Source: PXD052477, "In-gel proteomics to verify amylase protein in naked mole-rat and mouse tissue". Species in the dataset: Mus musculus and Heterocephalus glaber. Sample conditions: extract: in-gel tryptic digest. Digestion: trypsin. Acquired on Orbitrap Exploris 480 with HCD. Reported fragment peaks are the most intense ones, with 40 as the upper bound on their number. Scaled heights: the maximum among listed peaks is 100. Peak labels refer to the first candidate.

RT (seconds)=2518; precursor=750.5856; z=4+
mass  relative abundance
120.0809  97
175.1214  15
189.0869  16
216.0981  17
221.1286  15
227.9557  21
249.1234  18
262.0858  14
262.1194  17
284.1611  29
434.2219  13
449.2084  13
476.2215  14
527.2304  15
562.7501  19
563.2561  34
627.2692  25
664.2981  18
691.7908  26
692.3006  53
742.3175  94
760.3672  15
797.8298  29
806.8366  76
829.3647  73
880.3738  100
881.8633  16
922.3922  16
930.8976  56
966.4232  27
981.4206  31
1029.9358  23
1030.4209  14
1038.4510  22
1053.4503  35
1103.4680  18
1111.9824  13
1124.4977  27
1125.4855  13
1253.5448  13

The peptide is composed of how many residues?
It contains 25 residues.

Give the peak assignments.
- y1, 175.1214
- y3, 434.2219
- y5, 692.3006
- y6, 829.3647
- y7, 966.4232
- y8, 1053.4503
- y8^2, 527.2304
- y9, 1124.4977
- y9^2, 562.7501
- y10, 1253.5448
- y10^2, 627.2692
- y11^2, 691.7908
- y12^2, 742.3175
- y13^2, 806.8366
- y14^2, 880.3738
- y15^2, 930.8976
- y16^2, 981.4206
- y17^2, 1038.4510
- y18^2, 1111.9824
- b2, 189.0869
- b4, 449.2084
- b5, 563.2561
- b6, 664.2981
- y13-H2O^2, 797.8298
- y15-NH3^2, 922.3922
- y17-NH3^2, 1029.9358
- y18-NH3^2, 1103.4680
- b3-H2O, 284.1611
- b7-NH3, 760.3672
- int(NT), 216.0981
- int(TF-CO), 221.1286
- int(TF), 249.1234
- int(M[+15.9949]N), 262.0858
- int(FN), 262.1194
- int(TLM[+15.9949]N), 476.2215
- imm F, 120.0809

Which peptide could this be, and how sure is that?
STLM[+15.9949]NTLFNTTFETEEASHHEEC[+57.0215]VR (prob. 0.99)

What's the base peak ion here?
The annotation at m/z 880.3738 is y14^2, which stands for the last 14 residues (FETEEASHHEECVR), charge 2+.

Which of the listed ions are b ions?
b2, b4, b5 and b6.

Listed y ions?
y1, y3, y5, y6, y7, y8, y9, y10, y11, y12, y13, y14, y15, y16, y17 and y18.

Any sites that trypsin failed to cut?
No, none.